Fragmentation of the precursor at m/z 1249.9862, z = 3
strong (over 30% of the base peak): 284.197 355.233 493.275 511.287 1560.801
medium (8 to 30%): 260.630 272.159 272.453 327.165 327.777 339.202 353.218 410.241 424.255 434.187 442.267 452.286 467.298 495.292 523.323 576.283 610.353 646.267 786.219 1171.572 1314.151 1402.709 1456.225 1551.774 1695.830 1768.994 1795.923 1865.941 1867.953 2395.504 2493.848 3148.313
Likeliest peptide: AVIASSVPLGGGLSSSASLEVAVYTFLQQLRPDDGDK
Confidence: 0.90
Error: +0.0 ppm | Explained intensity: 51% | Bonds covered: 9 of 36 | From protein: Galactokinase (galk1, A0A671VEI1) | Location: 127-163 | Taxon: Sparus aurata | Precursor neutral mass: 3746.937 Da | Residues whose order the peaks leave open: A1-I3, S6-V7, P8-V21, A22-V23, Y24-L27, Q28-R31, P32-D33, D34-K37
Fragment ions: IAS internal 272.159; b(3)+ 284.197; b(4)+ 355.233; b(5)-H2O+ 424.255; y(4)+ 434.187; b(5)+ 442.267; PLGGGL internal 495.292; b(6)-H2O+ 511.287; b(7)-H2O+ 610.353; y(6)+ 646.267; y(10)+ 1171.572; y(30)-H2O++ 1551.774; y(30)++ 1560.801; y(14)+ 1695.830; y(16)+ 1865.941

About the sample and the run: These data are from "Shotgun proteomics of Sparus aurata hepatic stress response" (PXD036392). Source organism: Sparus aurata. Sample details: material: liver; trial: overcrowding; time: 54 days. Protease used: trypsin. These spectra were measured on Q Exactive.